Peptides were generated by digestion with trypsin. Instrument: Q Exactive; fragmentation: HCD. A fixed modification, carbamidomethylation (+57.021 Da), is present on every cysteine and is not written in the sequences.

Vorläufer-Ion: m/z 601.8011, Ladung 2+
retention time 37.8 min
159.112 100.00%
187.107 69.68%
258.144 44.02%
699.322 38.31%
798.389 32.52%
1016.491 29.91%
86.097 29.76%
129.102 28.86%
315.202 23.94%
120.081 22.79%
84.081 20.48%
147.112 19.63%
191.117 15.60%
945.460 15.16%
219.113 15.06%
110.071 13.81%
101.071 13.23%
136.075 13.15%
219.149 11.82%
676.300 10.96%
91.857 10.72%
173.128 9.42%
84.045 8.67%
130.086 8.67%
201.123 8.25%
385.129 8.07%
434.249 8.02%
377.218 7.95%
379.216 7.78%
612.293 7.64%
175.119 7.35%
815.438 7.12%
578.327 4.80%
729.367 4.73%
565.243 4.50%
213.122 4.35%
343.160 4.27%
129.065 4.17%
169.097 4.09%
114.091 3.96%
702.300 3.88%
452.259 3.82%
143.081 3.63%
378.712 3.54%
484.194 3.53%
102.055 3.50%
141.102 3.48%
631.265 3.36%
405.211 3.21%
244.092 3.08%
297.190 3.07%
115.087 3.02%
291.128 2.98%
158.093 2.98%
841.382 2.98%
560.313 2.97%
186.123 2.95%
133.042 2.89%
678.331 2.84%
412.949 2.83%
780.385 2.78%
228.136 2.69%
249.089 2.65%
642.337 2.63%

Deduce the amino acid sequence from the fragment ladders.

Precursor at m/z 601.8011 and 2+, hence neutral mass 1201.588 Da.

y ions read from the C-terminal end; the starting point is water plus a proton (19.018):
y1 147.112: +128.094 = K
y3 315.202: +168.090 = a gap, perhaps A + P
y4 452.259: +137.057 = H
y5 612.293: +160.034 = C(+57.02)
y6 699.322: +87.029 = S
y7 798.389: +99.067 = V
y8 945.460: +147.071 = F
y9 1016.491: +71.031 = A
Taking the last y ion from MH+ leaves 186.10 = a gap, perhaps S + V

b ladder, read from the N-terminal end, beginning with a proton (1.007):
b2 187.107: +186.100 = a gap, perhaps S + V
b3 258.144: +71.037 = A
b4 405.211: +147.067 = F

Result: [gap 186.100]AFVSCH[gap 168.090]K, incomplete where a mass is shown.

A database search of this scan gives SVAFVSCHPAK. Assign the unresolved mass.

SV weighs 186.100, for the gap of 186.100.
PA weighs 168.090, for the gap of 168.090.
Total: 1201.591 Da calculated, 1201.588 Da from the precursor.

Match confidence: 0.99
Assigned peaks:
mz,ion
84.081,immonium K-NH3
110.071,immonium H
120.081,immonium F
129.102,y1-H2O
130.086,y1-NH3
133.042,immonium C(cam)
147.112,y1
159.112,a2
169.097,b2-H2O
187.107,b2
191.117,int(AF-CO)
201.123,y2-NH3
219.113,int(AF)
258.144,b3
297.190,y3-H2O
315.202,y3
377.218,a4
385.129,int(SCH)
405.211,b4
434.249,y4-H2O
452.259,y4
484.194,int(VSCH)
612.293,y5
699.322,y6
780.385,y7-H2O
798.389,y7
945.460,y8
1016.491,y9